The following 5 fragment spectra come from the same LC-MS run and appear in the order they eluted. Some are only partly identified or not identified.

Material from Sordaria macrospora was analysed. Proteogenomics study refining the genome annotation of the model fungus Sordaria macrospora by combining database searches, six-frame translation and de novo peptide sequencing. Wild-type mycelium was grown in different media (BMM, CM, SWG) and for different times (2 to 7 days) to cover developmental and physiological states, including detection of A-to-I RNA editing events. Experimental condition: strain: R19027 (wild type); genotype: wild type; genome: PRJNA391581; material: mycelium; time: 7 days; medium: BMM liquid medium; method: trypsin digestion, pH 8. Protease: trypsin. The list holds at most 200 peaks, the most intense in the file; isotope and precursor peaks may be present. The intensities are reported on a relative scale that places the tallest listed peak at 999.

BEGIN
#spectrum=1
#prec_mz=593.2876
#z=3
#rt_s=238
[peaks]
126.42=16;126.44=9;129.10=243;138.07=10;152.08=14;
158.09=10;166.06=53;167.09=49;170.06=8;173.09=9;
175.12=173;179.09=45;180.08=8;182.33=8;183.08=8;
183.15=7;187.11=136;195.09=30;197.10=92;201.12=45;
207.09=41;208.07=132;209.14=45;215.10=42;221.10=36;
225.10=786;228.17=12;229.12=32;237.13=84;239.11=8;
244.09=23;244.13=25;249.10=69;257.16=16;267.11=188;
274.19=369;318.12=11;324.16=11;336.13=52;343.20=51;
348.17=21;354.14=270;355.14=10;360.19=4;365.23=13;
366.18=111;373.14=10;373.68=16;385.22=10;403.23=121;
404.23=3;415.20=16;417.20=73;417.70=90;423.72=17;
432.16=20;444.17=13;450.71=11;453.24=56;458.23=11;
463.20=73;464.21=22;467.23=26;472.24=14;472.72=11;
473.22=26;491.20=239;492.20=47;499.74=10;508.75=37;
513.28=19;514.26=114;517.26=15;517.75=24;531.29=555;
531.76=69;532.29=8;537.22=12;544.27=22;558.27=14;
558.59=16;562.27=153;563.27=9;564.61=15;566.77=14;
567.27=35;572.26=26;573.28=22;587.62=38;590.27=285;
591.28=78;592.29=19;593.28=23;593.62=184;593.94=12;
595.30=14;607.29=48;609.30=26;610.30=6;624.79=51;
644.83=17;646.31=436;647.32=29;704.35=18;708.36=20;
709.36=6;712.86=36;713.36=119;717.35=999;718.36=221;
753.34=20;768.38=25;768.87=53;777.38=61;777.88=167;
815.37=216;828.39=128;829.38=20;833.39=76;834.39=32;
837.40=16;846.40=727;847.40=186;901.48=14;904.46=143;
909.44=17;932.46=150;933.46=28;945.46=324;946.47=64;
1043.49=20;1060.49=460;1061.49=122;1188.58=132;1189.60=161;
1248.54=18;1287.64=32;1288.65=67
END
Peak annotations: y1 +R at 175.12, y2 +V at 274.19, y3 +E at 403.23, y4 +Q at 531.29, y5 +D at 646.31, y6 +A at 717.35, y7 +E at 846.40, y8 +V at 945.46, y9 +D at 1060.49, y10 +K at 1188.58, y12(2+) +HV at 712.86, y13(2+) +E at 777.38, b2 +SH at 225.10, b3 +E at 354.14, b4 +H at 491.20, b5 +V at 590.27, b7 +KD at 833.39, b7(2+) at 417.20, b8 +V at 932.46, b10(2+) +EA at 566.77, y1-NH3 at 158.09, y2-NH3 at 257.16, y4-H2O at 513.28, y4-NH3 at 514.26, y7-H2O at 828.39, y12-NH3(2+) at 704.35, y13-NH3(2+) at 768.87, y14-NH3(2+) at 837.40, b2-H2O at 207.09, b3-H2O at 336.13, b5-H2O at 572.26, b7-H2O at 815.37, b9-H2O at 1043.49, a2 at 197.10, a4 at 463.20, a5 at 562.27, a8 at 904.46, internal DV-CO at 187.11, internal VE-CO at 201.12, internal HV-CO at 209.14, internal DV at 215.10, internal VK at 228.17, internal VE at 229.12, internal HV at 237.13, internal HE-CO at 239.11, internal DQ at 244.09, internal KD at 244.13, internal HE-H2O at 249.10, internal HE at 267.11, internal VKD at 343.20, internal EHV-H2O at 348.17, internal HVK at 365.23, internal EHV at 366.18, internal DQE at 373.14, internal EADQ at 444.17, internal KDVE at 472.24, b3 isotope at 355.14, y3 isotope at 404.23, a4 isotope at 464.21, b4 isotope at 492.20, y4 isotope at 532.29, a5 isotope at 563.27, b5 isotope at 591.28, y5 isotope at 647.32, y6 isotope at 718.36, b7 isotope at 834.39, y7 isotope at 847.40, b8 isotope at 933.46, y8 isotope at 946.47, y9 isotope at 1061.49
Peptide candidates:
- SHEHVKDVEADQEVR	99%
Explained intensity: 79%
Bonds covered: 13 of 14

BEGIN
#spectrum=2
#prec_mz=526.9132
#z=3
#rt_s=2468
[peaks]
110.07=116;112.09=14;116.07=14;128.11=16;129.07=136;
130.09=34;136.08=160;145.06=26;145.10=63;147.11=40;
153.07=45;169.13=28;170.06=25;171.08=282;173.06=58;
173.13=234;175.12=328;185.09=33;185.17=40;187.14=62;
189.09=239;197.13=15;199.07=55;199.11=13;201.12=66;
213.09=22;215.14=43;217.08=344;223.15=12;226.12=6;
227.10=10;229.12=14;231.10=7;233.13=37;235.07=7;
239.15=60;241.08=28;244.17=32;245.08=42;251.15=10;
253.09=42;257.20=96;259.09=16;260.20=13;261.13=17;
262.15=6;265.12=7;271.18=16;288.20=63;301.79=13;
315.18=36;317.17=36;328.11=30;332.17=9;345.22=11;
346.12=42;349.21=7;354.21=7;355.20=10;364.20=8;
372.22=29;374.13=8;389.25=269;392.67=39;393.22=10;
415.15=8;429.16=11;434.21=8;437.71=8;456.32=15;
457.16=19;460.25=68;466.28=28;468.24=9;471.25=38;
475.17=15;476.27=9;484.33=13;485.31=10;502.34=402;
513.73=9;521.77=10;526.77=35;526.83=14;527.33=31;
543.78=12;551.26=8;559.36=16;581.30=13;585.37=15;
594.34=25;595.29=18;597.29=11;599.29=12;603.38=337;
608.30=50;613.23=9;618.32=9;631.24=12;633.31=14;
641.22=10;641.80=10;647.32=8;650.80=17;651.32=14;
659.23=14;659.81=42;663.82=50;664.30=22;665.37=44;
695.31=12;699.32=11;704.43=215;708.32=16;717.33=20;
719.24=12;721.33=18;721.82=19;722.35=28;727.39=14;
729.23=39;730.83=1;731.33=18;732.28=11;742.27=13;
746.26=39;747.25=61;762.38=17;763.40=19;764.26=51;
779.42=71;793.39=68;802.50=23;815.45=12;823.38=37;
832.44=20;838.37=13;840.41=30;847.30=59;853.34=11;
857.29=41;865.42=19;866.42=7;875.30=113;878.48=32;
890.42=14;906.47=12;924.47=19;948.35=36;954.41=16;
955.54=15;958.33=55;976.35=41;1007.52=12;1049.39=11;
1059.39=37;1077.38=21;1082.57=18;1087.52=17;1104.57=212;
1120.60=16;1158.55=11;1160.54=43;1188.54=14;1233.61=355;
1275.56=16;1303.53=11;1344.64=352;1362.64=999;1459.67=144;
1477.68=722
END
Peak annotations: y1 +R at 175.12, y2 +L at 288.20, y3 +T at 389.25, y4 +L at 502.34, y5 +T at 603.38, y6 +T at 704.43, y9 +YSQ at 1082.57, y10 +E[Cation:Na] at 1233.61, y11 +E at 1362.64, y12 +D at 1477.68, b2 +TD at 217.08, b3 +E at 346.12, b6 +E[Cation:Na]YS at 747.25, b7 +Q at 875.30, b8 +T at 976.35, y2-NH3 at 271.18, y3-NH3 at 372.22, y4-H2O at 484.33, y4-NH3 at 485.31, y5-H2O at 585.37, y7-NH3 at 815.45, y10-H2O(2+) at 608.30, y11-H2O at 1344.64, y12-H2O at 1459.67, y12-NH3(2+) at 730.83, b2-H2O at 199.07, b3-H2O at 328.11, b6-H2O at 729.23, b7-H2O at 857.29, b8-H2O at 958.33, b9-H2O at 1059.39, a2 at 189.09, a6 at 719.24, a7 at 847.30, internal TL-CO at 187.14, internal TL-H2O at 197.13, internal TL at 215.14, internal DE at 245.08, imm R-NH3 at 112.09, imm Y at 136.08
Peptide candidates:
- TDEEYSQTTLTLR with a sodium ion in place of a proton (+21.982 Da); the site is not settled	90%

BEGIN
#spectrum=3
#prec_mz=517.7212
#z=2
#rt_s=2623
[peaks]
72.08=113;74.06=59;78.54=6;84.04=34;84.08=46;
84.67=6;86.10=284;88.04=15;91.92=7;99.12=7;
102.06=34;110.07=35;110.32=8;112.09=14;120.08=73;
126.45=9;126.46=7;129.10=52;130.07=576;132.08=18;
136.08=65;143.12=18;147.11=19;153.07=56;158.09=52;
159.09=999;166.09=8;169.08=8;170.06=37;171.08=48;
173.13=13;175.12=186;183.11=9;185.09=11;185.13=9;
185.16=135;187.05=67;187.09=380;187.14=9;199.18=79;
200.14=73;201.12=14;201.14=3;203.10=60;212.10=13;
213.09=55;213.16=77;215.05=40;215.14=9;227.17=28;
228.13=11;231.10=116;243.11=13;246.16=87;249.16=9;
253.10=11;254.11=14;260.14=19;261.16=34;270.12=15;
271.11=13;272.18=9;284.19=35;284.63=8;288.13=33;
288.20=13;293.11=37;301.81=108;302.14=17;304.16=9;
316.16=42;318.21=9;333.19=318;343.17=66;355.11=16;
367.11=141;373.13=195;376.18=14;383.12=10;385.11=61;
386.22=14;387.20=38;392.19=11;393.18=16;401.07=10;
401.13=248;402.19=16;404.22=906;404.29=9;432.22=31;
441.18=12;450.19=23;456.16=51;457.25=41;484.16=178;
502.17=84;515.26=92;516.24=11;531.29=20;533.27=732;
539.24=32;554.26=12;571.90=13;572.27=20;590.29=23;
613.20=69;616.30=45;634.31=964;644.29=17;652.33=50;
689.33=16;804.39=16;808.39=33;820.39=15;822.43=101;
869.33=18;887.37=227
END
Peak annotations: y1 +R at 175.12, y2 +A at 246.16, y3 +S at 333.19, y4 +A at 404.22, y5 +E at 533.27, y6 +T at 634.31, y7 +W at 820.39, b2 +C[Pyro-carbamidomethyl]A at 215.05, b3 +W at 401.13, b4 +T at 502.17, y1-NH3 at 158.09, y3-NH3 at 316.16, y4-H2O at 386.22, y4-NH3 at 387.20, y5-H2O at 515.26, y6-H2O at 616.30, y7-NH3(2+) at 402.19, b3-H2O at 383.12, b4-H2O at 484.16, b5-H2O at 613.20, a2 at 187.05, a3 at 373.13, internal TE-CO at 203.10, internal TE-H2O at 213.09, internal TE at 231.10, internal WT-CO at 260.14, internal WT-H2O at 270.12, internal WT at 288.13, internal TEA at 302.14, imm T at 74.06, imm E-H2O at 84.04, imm E at 102.06, imm R-NH3 at 112.09, imm W at 159.09
Peptide candidates:
- C[Pyro-carbamidomethyl]AWTEASAR	75%

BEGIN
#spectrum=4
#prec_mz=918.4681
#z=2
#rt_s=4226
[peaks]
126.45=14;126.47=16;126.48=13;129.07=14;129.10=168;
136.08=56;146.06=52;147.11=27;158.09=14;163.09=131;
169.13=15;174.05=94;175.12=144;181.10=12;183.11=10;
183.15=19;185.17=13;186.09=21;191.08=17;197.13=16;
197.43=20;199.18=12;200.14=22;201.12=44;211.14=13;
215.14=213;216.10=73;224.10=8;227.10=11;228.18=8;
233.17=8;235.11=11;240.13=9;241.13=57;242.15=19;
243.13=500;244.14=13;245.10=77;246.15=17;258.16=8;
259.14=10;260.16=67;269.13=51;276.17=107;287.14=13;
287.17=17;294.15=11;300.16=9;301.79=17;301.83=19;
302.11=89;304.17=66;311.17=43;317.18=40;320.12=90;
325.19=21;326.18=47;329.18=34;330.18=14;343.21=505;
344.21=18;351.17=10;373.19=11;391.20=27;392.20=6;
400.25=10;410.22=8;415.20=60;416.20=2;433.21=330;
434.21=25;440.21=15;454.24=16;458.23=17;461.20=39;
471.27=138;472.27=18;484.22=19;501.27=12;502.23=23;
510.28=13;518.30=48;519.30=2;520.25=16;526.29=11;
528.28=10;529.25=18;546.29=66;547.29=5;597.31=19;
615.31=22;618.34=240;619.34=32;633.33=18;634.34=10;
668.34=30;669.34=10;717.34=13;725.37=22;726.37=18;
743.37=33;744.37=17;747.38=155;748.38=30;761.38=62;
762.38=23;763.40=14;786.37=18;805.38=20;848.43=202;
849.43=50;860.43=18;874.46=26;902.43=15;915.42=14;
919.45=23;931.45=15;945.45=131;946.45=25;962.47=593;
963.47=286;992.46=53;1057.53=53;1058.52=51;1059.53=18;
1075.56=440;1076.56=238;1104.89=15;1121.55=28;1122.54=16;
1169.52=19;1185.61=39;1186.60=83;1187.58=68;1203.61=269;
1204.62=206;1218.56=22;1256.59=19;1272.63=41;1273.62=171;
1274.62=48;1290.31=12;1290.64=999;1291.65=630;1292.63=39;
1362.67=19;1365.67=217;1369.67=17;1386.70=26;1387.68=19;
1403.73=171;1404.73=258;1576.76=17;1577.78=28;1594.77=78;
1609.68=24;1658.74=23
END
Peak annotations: y1 +R at 175.12, y2 +A at 246.15, y3 +P at 343.21, y4 +Q at 471.27, y5 +F at 618.34, y6 +E at 747.38, y7 +T at 848.43, y8 +N at 962.47, y9 +L at 1075.56, y10 +Q at 1203.61, y11 +S at 1290.64, y12 +L at 1403.73, b2 +IE at 243.13, b3 +W[Trp->Kynurenin] at 433.21, b4 +L at 546.29, b5 +S at 633.33, b6 +Q at 761.38, b7 +L at 874.46, b11 at 1365.67, y1-NH3 at 158.09, y3-NH3 at 326.18, y4-NH3 at 454.24, y8-NH3 at 945.45, y9-NH3 at 1058.52, y10-H2O at 1185.61, y10-NH3 at 1186.60, y11-H2O at 1272.63, y11-NH3 at 1273.62, y12-NH3 at 1386.70, y13-NH3 at 1576.76, b3-H2O at 415.20, b4-H2O at 528.28, b5-H2O at 615.31, b6-H2O at 743.37, a2 at 215.14, a4 at 518.30, internal LS-H2O at 183.11, internal LS at 201.12, internal SQ at 216.10, internal QL at 242.15, internal W[Trp->Kynurenin]L-CO at 276.17, internal EW[Trp->Kynurenin]-H2O at 302.11, internal W[Trp->Kynurenin]L at 304.17, internal LSQ-H2O at 311.17, internal EW[Trp->Kynurenin] at 320.12, internal LSQ at 329.18, internal FQP at 373.19, internal W[Trp->Kynurenin]LS at 391.20, internal LNTE at 458.23, internal EFQP at 502.23, b2 isotope at 244.14, internal LSQ isotope at 330.18, y3 isotope at 344.21, internal W[Trp->Kynurenin]LS isotope at 392.20, b3-H2O isotope at 416.20, b3 isotope at 434.21, y4 isotope at 472.27, a4 isotope at 519.30, b4 isotope at 547.29, y5 isotope at 619.34, b6-H2O isotope at 744.37, y6 isotope at 748.38, b6 isotope at 762.38, y7 isotope at 849.43, y8-NH3 isotope at 946.45, y8 isotope at 963.47, y9 isotope at 1076.56, y10 isotope at 1204.62, y11-NH3 isotope at 1274.62, y11 isotope at 1291.65, y12 isotope at 1404.73
Peptide candidates:
- IEW[Trp->Kynurenin]LSQLNTEFQPAR	90%
Explained intensity: 80%
Bonds covered: 13 of 14

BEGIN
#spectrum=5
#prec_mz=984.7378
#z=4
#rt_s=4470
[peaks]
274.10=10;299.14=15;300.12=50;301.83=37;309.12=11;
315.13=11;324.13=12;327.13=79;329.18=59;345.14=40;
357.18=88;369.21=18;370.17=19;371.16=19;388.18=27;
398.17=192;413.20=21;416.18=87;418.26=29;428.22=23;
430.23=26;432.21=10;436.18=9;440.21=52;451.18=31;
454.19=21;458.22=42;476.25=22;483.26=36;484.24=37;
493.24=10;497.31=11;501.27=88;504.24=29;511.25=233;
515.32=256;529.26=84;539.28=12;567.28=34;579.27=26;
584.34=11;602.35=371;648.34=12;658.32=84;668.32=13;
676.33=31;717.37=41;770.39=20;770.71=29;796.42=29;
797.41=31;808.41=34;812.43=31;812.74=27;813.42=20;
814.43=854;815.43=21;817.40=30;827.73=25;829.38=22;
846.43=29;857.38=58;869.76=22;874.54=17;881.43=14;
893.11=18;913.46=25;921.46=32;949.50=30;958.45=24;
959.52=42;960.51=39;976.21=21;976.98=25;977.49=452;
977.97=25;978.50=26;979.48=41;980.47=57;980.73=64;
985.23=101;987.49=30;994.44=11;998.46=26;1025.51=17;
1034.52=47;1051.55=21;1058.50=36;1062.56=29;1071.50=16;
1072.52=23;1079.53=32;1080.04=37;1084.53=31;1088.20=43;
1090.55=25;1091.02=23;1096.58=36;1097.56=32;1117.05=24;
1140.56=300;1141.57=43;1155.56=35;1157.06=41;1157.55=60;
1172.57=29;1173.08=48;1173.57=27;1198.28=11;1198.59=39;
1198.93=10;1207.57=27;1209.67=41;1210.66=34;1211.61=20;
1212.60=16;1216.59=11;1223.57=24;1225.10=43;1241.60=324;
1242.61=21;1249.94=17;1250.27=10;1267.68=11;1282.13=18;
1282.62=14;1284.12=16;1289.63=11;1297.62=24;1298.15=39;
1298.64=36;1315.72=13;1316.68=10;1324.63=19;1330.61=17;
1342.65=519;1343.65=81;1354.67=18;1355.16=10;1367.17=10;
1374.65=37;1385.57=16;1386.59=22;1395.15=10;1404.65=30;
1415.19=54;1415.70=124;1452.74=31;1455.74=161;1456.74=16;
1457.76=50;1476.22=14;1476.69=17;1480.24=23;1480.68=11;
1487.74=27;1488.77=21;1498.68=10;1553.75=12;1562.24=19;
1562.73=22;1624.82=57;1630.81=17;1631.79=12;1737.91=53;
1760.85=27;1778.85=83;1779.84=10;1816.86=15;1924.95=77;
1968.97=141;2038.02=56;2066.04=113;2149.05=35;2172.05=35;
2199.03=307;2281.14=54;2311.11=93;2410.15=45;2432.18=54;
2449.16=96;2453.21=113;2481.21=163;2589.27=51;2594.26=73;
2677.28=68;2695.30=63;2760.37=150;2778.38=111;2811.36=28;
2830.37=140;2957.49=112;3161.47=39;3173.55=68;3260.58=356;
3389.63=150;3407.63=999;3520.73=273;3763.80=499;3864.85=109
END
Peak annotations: y4 at 418.26, y5 +P at 515.32, y6 +S at 602.35, y7 +D at 717.37, y8 +P at 814.43, y9 +Y at 977.49, y10 +Y at 1140.56, y11 +T at 1241.60, y12 +T at 1342.65, y13 +L at 1455.74, y16 +EGH at 1778.85, y19(2+) +FTD at 1071.50, y20 +G at 2199.03, y22 +HL at 2449.16, y22(2+) at 1225.10, y26(2+) at 1415.19, y27 +K at 2957.49, y29 +TD at 3173.55, y30 +S at 3260.58, y30(2+) at 1630.81, y31 +F at 3407.63, y32 +I at 3520.73, y32(2+) at 1760.85, y35 +N[Deamidated]GA at 3763.80, y36 +T at 3864.85, b4 at 345.14, b5 +A at 416.18, b6 +I at 529.26, b7 +F at 676.33, b15 at 1487.74, b16 +H at 1624.82, b17 +L at 1737.91, b21(2+) at 1079.53, b23(2+) +EG at 1172.57, b24 +H at 2481.21, b24(3+) at 827.73, b25 +L at 2594.26, b25(2+) at 1297.62, b26 +T at 2695.30, b28(2+) +TY at 1480.24, y5-H2O at 497.31, y6-H2O at 584.34, y8-H2O at 796.42, y8-NH3 at 797.41, y11-H2O at 1223.57, y12-H2O at 1324.63, y16-NH3(2+) at 881.43, y20-H2O(2+) at 1091.02, y22-NH3 at 2432.18, y22-NH3(2+) at 1216.59, y26-H2O at 2811.36, y31-H2O at 3389.63, b4-H2O at 327.13, b5-H2O at 398.17, b6-H2O at 511.25, b7-H2O at 658.32, b19-NH3 at 1924.95, b26-H2O at 2677.28, b27-H2O at 2778.38, a5 at 388.18, a6 at 501.27, a24 at 2453.21, p-NH3(4+) at 980.47, internal TN[Deamidated]G at 274.10, internal PDS at 300.12, internal EGH at 324.13, internal N[Deamidated]GAI at 357.18, internal PGIT at 369.21, internal STDK at 432.21, internal FSTD at 451.18, internal PDSPG at 454.19, internal PDSPGI at 567.28, y8 isotope at 815.43, y9 isotope at 978.50, y10 isotope at 1141.57, y11 isotope at 1242.61, y12 isotope at 1343.65, y26(2+) isotope at 1415.70, y13 isotope at 1456.74
Peptide candidates:
- ATN[Deamidated]GAIFSTDKPGLLHLGFTDEGHLTTYYPDSPGITK	95%
Explained intensity: 71%
Bonds covered: 25 of 36